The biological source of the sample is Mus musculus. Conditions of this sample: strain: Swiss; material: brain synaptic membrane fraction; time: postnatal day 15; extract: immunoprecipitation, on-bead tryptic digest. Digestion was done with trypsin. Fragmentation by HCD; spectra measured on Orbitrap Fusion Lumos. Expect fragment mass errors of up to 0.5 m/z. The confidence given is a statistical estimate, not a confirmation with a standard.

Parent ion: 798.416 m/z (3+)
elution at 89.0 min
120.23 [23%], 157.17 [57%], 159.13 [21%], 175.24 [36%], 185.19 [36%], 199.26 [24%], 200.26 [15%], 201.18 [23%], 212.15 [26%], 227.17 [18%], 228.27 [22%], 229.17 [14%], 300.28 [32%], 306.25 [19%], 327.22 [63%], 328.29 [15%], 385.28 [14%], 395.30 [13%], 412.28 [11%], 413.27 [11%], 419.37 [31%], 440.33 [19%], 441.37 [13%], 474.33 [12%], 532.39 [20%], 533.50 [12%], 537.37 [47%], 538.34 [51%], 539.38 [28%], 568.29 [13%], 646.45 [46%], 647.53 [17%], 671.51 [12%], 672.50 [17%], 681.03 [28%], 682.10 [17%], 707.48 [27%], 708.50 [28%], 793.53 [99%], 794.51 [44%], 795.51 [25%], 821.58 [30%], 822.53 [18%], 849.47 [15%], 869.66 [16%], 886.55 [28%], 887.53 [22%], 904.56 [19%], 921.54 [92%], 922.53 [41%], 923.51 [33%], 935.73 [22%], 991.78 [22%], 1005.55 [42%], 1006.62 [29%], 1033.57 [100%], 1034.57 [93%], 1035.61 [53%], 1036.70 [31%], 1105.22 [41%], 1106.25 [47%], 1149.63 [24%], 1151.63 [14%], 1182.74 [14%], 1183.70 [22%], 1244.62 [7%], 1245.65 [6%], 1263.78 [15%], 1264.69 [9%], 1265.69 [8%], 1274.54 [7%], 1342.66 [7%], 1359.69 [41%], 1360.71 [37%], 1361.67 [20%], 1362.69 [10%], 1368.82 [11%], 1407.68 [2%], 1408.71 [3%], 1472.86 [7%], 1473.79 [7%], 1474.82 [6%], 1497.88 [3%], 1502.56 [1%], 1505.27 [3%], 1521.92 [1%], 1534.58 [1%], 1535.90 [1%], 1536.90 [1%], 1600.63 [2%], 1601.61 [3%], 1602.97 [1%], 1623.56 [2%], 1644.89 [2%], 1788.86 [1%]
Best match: ALDITRESFPNDLQFNILMR
Est. probability: 0.99
PTMs: none
Chemical formula: C106H169N29O32S
Calculated mass: 2392.2209 Da
Explained intensity: 46%
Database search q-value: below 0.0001
From protein: CLIP-associating protein 2 (Clasp2, Q8BRT1)
Observed mass: 2392.226 Da
Fragment assignments: 175.24 -> y1+, 306.25 -> y2+, 419.37 -> y3+, 532.39 -> y4+, 646.45 -> y5+, 793.53 -> y6+, 921.54 -> y7+, 1149.63 -> y9+, 1263.78 -> y10+, 681.03 -> y11++, 1105.22 -> y18++, 185.19 -> b2+, 300.28 -> b3+, 886.55 -> b8+, 1033.57 -> b9+, 1244.62 -> b11+, 1359.69 -> b12+, 1472.86 -> b13+, 904.56 -> y7-NH3+, 395.30 -> b4-H2O+, 671.51 -> b12-H2O++, 385.28 -> a4+, 1005.55 -> a9+, 157.17 -> a2+ or y1-H2O+, 120.23 -> Imm-F, 647.53 -> y5+ M+1, 794.51 -> y6+ M+1, 922.53 -> y7+ M+1, 1264.69 -> y10+ M+1, 1473.79 -> b13+ M+1